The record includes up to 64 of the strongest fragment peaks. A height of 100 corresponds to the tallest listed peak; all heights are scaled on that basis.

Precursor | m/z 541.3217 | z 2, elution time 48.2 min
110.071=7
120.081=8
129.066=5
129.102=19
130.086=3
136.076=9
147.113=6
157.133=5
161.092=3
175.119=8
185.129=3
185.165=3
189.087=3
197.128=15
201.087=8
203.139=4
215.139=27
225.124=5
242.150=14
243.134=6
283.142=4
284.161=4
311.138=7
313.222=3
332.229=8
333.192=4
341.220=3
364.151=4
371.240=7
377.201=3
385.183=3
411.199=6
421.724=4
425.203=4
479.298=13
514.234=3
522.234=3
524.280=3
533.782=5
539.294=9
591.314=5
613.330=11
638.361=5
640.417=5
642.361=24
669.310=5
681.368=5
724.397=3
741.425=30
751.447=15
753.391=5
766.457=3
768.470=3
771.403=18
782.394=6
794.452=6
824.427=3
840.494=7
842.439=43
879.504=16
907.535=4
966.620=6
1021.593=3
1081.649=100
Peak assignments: 741.43 is y7+, 879.50 is b9+, 751.45 is b8+, 242.15 is b3+, 613.33 is y6+, 840.49 is y8+, 129.07 is b2+, 203.14 is y2+, 341.22 is b4+, 724.40 is y7-NH3+, 185.13 is y2-H2O+, 313.22 is a4+
Candidate: GALVKPGQQLA, high, 99%
Monoisotopic mass: 1080.6291 Da; Matched intensity: 19%; Bond coverage: 6 of 10; Cleavage: one end was not made by the enzyme; Order not shown by the fragments: G1-A2, P6-Q8, L10-A11

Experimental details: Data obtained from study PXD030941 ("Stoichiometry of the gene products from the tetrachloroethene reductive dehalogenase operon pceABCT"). Proteins were cut into peptides with trypsin. Spectra from Orbitrap Exploris 480.